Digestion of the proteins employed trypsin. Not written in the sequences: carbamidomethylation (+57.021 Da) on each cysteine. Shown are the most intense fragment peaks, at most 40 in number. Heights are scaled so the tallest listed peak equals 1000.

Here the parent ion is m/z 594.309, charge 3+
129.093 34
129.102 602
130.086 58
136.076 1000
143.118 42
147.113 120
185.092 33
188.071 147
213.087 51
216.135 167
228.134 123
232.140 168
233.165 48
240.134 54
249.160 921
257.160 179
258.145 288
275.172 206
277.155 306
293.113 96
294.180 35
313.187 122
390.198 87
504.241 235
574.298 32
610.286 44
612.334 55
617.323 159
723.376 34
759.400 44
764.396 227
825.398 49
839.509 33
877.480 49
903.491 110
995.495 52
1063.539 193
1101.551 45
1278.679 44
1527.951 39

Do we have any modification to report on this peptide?
Nope.

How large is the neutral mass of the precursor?
Applying (m/z − 1.00728) × 3 yields 1779.905 Da.

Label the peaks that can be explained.
ion	m/z
y_1 +K	147.113
y_2 +Q	275.172
y_3 +D	390.198
y_4 +N	504.241
y_5 +I	617.323
y_6 +F	764.396
y_7 +I	877.480
y_9 +GE	1063.539
y_11 +SK	1278.679
b_2 +LY	277.155
y_1-H2O	129.102
y_1-NH3	130.086
y_2-H2O	257.160
y_2-NH3	258.145
a_2	249.160
int(PS)	185.092
int(SK)	216.135
int(IN)	228.134
int(YE)	293.113
int(PSK)	313.187
int(PSKGEI)	612.334
Y immonium	136.076

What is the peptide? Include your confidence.
LYEPSKGEIFINDQK (prob. 99%)

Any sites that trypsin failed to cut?
Cleavage did not occur after K6; the total is 1.

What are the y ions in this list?
y1, y2, y3, y4, y5, y6, y7, y9 and y11.

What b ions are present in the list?
b2.